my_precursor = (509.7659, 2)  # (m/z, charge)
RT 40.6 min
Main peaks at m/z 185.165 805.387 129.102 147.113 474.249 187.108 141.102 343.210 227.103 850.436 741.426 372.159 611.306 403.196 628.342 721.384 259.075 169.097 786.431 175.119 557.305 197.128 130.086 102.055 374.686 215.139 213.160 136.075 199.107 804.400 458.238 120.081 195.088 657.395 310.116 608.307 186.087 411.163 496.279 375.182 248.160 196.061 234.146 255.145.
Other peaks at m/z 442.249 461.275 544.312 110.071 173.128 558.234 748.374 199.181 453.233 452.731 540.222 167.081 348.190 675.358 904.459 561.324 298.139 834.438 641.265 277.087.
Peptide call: APEIM[Oxidation]LNSK
P(correct): 0.99
Also possible: n/a
Mods: oxidation on M5; Molecular formula: C43H75N11O15S; Monoisotopic mass: 1017.5165 Da; Mass error: +0.8 ppm; Intensity explained: 32%; Bond coverage: 8 of 8; Neutral mass: 1017.517 Da
Fragment assignments:
ion	m/z
Imm-E	102.055
y1-H2O	129.102
y1-NH3	130.086
a2	141.102
y1	147.113
b2	169.097
y2	234.146
b3	298.139
y3	348.190
y8-CH4SO++	442.249
y4	461.275
y8++	474.249
y5-CH4SO	544.312
y5	608.307
y6-CH4SO	657.395
y6	721.384
y7-CH4SO	786.431
y7	850.436

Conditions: Source species: Homo sapiens. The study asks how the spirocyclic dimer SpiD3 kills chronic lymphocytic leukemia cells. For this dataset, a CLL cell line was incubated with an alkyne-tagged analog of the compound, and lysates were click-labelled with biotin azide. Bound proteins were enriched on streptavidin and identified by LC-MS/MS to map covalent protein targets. Experimental condition: strain: OSU-CLL; material: cells; treatment: alkyne-tagged analog 19; time: 2 h; extract: click-chemistry biotin azide streptavidin pull-down, tryptic digest. The protease used was trypsin. Instrument: Orbitrap Fusion Lumos; fragmentation: HCD.